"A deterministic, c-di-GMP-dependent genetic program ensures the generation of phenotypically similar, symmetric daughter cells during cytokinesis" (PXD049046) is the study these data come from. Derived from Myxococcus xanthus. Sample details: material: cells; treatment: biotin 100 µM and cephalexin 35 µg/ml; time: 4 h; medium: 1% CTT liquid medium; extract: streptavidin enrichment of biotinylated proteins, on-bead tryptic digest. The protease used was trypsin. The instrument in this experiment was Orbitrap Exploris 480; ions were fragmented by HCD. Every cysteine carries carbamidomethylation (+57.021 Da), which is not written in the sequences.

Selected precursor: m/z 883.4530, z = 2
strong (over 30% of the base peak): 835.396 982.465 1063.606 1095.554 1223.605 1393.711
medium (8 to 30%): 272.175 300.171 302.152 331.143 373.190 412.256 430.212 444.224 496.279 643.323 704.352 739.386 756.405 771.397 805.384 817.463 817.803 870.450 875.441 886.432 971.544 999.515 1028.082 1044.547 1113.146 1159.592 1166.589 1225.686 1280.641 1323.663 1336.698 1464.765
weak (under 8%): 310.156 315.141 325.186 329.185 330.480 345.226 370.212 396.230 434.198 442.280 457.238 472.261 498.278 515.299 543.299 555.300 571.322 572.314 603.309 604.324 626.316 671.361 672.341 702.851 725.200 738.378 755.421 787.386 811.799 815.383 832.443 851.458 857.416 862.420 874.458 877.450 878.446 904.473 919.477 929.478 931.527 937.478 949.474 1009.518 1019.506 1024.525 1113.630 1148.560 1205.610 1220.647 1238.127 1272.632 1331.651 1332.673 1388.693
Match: MAVAGLGALFMTEEGIR (confident)
Modifications: none
Elemental formula: C77H128N20O23S2
Monoisotopic mass: 1764.8903 Da
Explained intensity: 45%
Backbone bonds with an ion: 11 of 16
Order not shown by the fragments: M1-V3, G15-R17
Interpreted peaks:
y3+ 345.226
y5+ 603.309
y6+ 704.352
y7+ 835.396
y8+ 982.465
y9+ 1095.554
y10+ 1166.589
y11+ 1223.605
y12+ 1336.698
y13+ 1393.711
y14+ 1464.765
b3+ 302.152
b4+ 373.190
b5+ 430.212
b6+ 543.299
b8+ 671.361
y4-NH3+ 457.238
y10-H2O+ 1148.560
y11-H2O+ 1205.610
b11-H2O+ 1044.547
a6+ 515.299
precursor-H2O++ 874.458